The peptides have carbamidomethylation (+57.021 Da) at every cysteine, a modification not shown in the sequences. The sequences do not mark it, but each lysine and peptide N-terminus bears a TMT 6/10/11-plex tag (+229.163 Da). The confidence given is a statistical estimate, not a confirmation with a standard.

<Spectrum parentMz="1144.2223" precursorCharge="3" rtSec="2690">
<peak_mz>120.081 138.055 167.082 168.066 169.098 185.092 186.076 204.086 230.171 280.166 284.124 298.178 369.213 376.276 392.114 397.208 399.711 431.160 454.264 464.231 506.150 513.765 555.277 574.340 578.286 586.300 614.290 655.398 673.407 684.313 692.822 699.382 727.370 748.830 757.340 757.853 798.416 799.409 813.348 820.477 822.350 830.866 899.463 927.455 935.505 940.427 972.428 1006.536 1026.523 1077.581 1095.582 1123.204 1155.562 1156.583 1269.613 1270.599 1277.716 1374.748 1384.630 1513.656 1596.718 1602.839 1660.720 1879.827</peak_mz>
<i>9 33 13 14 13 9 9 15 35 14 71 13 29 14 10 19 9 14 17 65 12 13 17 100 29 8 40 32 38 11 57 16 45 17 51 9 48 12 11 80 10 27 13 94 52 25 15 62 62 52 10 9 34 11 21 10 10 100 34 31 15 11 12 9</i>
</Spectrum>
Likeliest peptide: SHCIAEVENDEM[Oxidation]PADLPSLAADFVE[Dehydrated]SK
Probability: 0.45
Runners-up: SHCIAEVENDEM[Oxidation]PADLPSLAADFVES[Dehydrated]K, 0.45
Too few site-determining ions to place the modification firmly.
Taxon: Homo sapiens
Peak annotations (best match): 120.081 is F immonium, 167.082 is internal PS-H2O, 169.098 is internal PA, 185.092 is internal PS, 230.171 is intact tag, 280.166 is internal LPS-H2O, 284.124 is internal PAD, 298.178 is internal LPS, 369.213 is internal PSLA, 376.276 is y_1, 392.114 is internal DEM[Oxidation], 397.208 is internal PADL, 399.711 is b_5²⁺, 431.160 is internal M[Oxidation]PAD, 454.264 is b_2, 464.231 is b_6²⁺, 513.765 is b_7²⁺, 555.277 is internal PSLAAD, 574.340 is y_3, 578.286 is b_8²⁺, 586.300 is a_3, 614.290 is b_3, 655.398 is y_4-H2O, 673.407 is y_4, 684.313 is b_10-NH3²⁺, 692.822 is b_10²⁺, 699.382 is a_4, 727.370 is b_4, 748.830 is b_11-NH3²⁺, 757.340 is b_11²⁺, 798.416 is b_5, 820.477 is y_5, 822.350 is b_12-NH3²⁺, 830.866 is b_12²⁺, 899.463 is a_6, 927.455 is b_6, 935.505 is y_6, 972.428 is b_15²⁺, 1006.536 is y_7, 1026.523 is b_7, 1077.581 is y_8, 1155.562 is b_8, 1269.613 is b_9, 1277.716 is y_10, 1374.748 is y_11, 1384.630 is b_10, 1513.656 is b_11, 1596.718 is b_12-CH4SO, 1602.839 is y_13, 1660.720 is b_12, 1879.827 is b_15-CH4SO

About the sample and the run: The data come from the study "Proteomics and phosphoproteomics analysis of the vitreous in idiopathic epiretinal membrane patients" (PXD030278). The sample material stems from Homo sapiens. Experimental condition: material: vitreous humor. Cleaved with trypsin. Instrument and fragmentation method: Orbitrap Exploris 480, HCD.